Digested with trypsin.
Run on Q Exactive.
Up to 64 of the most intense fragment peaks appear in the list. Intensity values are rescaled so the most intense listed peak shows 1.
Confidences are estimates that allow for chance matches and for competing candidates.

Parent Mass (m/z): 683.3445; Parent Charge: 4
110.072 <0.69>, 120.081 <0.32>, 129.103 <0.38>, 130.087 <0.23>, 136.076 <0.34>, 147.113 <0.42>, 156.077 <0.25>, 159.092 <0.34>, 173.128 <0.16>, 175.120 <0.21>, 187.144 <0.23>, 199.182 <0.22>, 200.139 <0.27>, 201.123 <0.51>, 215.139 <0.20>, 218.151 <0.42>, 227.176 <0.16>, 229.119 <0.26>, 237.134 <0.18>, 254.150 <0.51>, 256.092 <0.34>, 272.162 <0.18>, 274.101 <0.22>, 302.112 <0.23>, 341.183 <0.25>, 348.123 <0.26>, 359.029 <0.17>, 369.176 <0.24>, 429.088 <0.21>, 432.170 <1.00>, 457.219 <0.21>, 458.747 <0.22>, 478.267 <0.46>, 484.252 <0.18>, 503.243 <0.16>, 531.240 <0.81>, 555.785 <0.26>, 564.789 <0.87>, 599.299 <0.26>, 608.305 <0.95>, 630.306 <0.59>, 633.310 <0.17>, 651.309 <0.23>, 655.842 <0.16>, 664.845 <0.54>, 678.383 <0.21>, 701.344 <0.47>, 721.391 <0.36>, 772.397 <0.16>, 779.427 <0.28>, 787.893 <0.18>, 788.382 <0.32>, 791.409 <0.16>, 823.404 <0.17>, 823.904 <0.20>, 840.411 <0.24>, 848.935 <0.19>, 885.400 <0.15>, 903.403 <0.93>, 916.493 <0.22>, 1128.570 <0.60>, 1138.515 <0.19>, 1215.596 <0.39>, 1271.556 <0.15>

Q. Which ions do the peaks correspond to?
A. 147.113 is y1+, 218.151 is y2+, 478.267 is y4+, 678.383 is y6+, 779.427 is y7+, 916.493 is y8+, 458.747 is y8++, 1128.570 is y10+, 564.789 is y10++, 1215.596 is y11+, 608.305 is y11++, 664.845 is y12++, 721.391 is y13++, 432.170 is b3+, 531.240 is b4+, 630.306 is b5+, 701.344 is b6+, 788.382 is b7+, 903.403 is b8+, 651.309 is b18+++, 129.103 is y1-H2O+, 130.087 is y1-NH3+, 200.139 is y2-H2O+, 201.123 is y2-NH3+, 555.785 is y10-H2O++, 599.299 is y11-H2O++, 655.842 is y12-H2O++, 791.409 is y15-H2O++, 848.935 is y16-H2O++, 885.400 is b8-H2O+, 503.243 is a4+, 187.144 is int(TL-CO), 199.182 is int(LL-CO), 215.139 is int(TL), 227.176 is int(LL), 229.119 is int(DL), 237.134 is int(HV), 254.150 is int(GTL-H2O), 256.092 is int(ASD-H2O), 272.162 is int(GTL), 274.101 is int(ASD), 110.072 is Imm-H, 136.076 is Imm-Y

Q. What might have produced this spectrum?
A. MYHVVASDLDGTLLSPDHTLSPYAK
Conf.: 99%

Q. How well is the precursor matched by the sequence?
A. The m/z should be 683.3415 in theory, so the error is +4.3 ppm.